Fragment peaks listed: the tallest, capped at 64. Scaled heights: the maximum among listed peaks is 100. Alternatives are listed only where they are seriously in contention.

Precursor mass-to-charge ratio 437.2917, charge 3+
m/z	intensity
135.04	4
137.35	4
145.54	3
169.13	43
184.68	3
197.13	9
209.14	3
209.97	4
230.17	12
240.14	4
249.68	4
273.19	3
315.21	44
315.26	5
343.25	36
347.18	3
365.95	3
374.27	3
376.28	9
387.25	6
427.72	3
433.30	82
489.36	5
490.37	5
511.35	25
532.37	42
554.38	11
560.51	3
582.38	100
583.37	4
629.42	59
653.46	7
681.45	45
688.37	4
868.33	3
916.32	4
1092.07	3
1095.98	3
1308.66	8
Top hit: (tmt)-IPAAVPVGK(tmt)
Probability correct: 99%
Calculated mass: 1308.8535 Da | Precursor error: -0.2 ppm | Share of listed intensity explained: 84% | Bonds covered: 7 of 8 | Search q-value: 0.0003 | Protein's organism: Mus musculus | Order taken from the database: P2-A3
Matched peaks:
mz,ion
582.38,b4
433.30,y2
629.42,y4
681.45,b5
315.21,y4^2
169.13,int. VP-CO
532.37,y3
343.25,b1
511.35,b3
230.17,intact tag
197.13,int. VP
376.28,y1
653.46,a5
315.26,a1
240.14,int. PAA

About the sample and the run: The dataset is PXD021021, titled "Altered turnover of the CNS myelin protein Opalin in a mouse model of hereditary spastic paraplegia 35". The specimen is from Mus musculus. Experimental condition: material: brain myelin; mixed conditions: wild type and FA2H knockout at 6, 13 and 17 months. Proteolysis: trypsin. The experiment used LTQ Orbitrap Velos as its mass spectrometer. The peak lists were processed by MaxQuant, which moves fragments of known charge to their 1+ m/z.